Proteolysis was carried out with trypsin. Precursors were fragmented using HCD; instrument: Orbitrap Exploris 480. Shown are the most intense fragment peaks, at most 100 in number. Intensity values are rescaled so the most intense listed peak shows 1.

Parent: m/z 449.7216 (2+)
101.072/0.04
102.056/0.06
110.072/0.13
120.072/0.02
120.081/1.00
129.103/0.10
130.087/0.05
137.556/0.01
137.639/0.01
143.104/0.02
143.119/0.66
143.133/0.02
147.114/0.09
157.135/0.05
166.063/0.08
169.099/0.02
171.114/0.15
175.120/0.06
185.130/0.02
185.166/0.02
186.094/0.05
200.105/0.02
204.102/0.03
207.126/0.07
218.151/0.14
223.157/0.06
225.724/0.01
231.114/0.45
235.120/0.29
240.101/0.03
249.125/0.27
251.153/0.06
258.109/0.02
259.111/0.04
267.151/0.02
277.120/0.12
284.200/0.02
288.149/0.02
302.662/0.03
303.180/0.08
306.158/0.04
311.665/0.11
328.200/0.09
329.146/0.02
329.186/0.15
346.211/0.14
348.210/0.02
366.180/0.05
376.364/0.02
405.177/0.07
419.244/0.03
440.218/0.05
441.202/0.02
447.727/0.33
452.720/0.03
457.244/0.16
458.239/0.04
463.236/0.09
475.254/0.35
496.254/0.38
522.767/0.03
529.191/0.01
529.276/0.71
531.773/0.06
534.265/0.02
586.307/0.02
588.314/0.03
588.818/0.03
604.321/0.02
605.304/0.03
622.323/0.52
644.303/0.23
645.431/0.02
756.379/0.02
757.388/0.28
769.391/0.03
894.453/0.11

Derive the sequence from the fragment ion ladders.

Since the precursor at m/z 449.7216 has charge 2+, its neutral mass is 897.429 Da.

Start at 19.018 (water plus a proton) and follow the y series from the C-terminus:
y1 147.114: +128.096 = K
y2 218.151: +71.037 = A
y3 346.211: +128.060 = Q
y4 475.254: +129.043 = E
y5 622.323: +147.069 = F
y6 769.391: +147.068 = F
Step from the final y ion to the whole peptide (MH+): 129.04 = E

Matched to EFFEQAK, 897.423 Da calc.

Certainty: secure, 99%
Fragment ions:
101.07: immonium Q
102.06: a1
120.08: immonium F
129.10: y1-H2O
130.09: y1-NH3
147.11: y1
218.15: y2
249.13: a2
259.11: b2-H2O
277.12: b2
302.66: y5-H2O^2
311.67: y5^2
328.20: y3-H2O
329.15: internal-EQA
329.19: y3-NH3
346.21: y3
405.18: internal-FEQ
457.24: y4-H2O
475.25: y4
622.32: y5
769.39: y6
Probable co-eluting peptide: AVIAPHIDPEAGR (3+, m/z 449.25): b2 171.11, y1 175.12, b3 284.20, y3 303.18, y5 529.28, y6 644.30, y7 757.39, y8 894.45